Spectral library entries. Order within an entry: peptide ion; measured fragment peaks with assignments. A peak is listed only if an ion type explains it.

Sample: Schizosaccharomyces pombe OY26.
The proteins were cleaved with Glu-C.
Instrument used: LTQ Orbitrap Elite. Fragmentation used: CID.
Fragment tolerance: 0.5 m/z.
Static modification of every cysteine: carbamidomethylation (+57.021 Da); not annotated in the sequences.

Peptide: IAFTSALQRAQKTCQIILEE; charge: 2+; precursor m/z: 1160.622
573.36  12% [b6-H2O]
744.34  16% [y6]
887.50  8% [y7-NH3]
944.68  9% [y16++]
988.56  50% [b9]
989.55  24% [b9 13C]
1059.60  28% [b10]
1060.62  17% [b10 13C]
1087.18  9% [b19++]
1187.63  100% [b11]
1188.63  57% [b11 13C]
1315.72  58% [b12]
1316.74  28% [b12 13C]
1398.81  10% [b13-H2O]
1416.76  15% [b13]
1417.88  9% [b13 13C]
How sure: very high, 99%

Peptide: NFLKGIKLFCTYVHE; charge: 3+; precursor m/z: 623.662
234.06  37% [a2]
262.10  20% [b2]
285.10  36% [y2]
375.15  38% [b3]
384.02  16% [y3]
560.27  26% [b5]
586.01  50% [y14+++]
648.28  25% [y5]
673.37  28% [b6]
684.32  98% [y11++]
739.04  17% [y12-H2O++]
793.23  33% [b13++]
804.80  100% [y13++]
808.26  44% [y6]
809.37  22% [y6 13C]
861.72  25% [b14++]
955.45  30% [y7]
956.44  20% [y7 13C]
1068.45  16% [y8]
How sure: very high, 99%

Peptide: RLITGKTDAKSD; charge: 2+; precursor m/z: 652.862
383.23  7% [b3]
420.12  10% [y4]
484.30  7% [b4]
541.25  5% [b5]
542.82  100% [b10++]
586.51  23% [b11++]
669.43  17% [b6]
670.34  5% [b6 13C]
867.60  4% [b8-H2O]
868.58  5% [b8-NH3]
885.44  45% [b8]
886.42  17% [b8 13C]
928.53  4% [a9]
956.46  28% [b9]
957.42  15% [b9 13C]
How sure: very high, 99%

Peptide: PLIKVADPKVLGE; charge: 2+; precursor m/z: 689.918
211.22  6% [b2]
324.25  7% [b3]
531.37  18% [b10++]
551.42  10% [b5]
587.94  11% [b11++]
622.38  11% [b6]
642.35  100% [y6]
643.34  25% [y6 13C]
737.45  79% [b7]
738.43  26% [b7 13C]
828.30  12% [y8]
927.48  8% [y9]
1055.46  6% [y10]
How sure: very high, 99%